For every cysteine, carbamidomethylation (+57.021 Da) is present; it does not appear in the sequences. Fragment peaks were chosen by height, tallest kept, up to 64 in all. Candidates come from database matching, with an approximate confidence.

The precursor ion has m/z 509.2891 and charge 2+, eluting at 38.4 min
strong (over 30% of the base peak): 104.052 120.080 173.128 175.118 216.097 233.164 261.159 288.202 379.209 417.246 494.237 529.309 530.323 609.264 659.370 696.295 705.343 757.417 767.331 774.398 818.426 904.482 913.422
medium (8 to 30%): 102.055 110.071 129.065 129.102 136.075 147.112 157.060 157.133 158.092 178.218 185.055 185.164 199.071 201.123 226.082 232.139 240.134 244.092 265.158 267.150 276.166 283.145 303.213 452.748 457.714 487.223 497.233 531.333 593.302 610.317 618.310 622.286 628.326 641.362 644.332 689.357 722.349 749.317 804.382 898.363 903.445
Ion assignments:
y1+ +R	175.118
y2+ +K	303.213
y4+ +PE	529.309
y4++	265.158
y5+ +D	644.332
y6+ +L	757.417
y6++	379.209
y7+ +F	904.482
y7++	452.748
b2+ +IF	261.159
y1-NH3+	158.092
a2+	233.164
imm E	102.055
imm F	120.080
Proposed peptide: IFLDPEKR
Estimated confidence: confident, 99%
Runners-up: none close
Modifications: none
Elemental formula: C47H76N12O13
Calculated monoisotopic mass: 1016.5655 Da
Precursor error: -1.8 ppm
Intensity explained: 32%
Backbone bonds with an ion: 6 of 7
Source protein: Procollagen-lysine,2-oxoglutarate 5-dioxygenase 1 (PLOD1, Q02809)
Species: Homo sapiens
Precursor neutral mass: 1016.564 Da
Another precursor seems to contribute: EKEQLMASDDFGR/3 at m/z 509.24, with y2+ 232.139, y4+ 494.237, y5+ 609.264, b5+ 628.326, y6+ 696.295, y7+ 767.331

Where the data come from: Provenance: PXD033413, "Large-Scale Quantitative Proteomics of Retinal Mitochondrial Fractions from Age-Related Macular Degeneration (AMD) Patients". The material is from Homo sapiens. Conditions of this sample: material: retinal pigment epithelium, organelle-enriched fraction; clinical group: no AMD (Minnesota Grading System stage 1). Digestion was done with trypsin. Spectrometer: Orbitrap Fusion Lumos.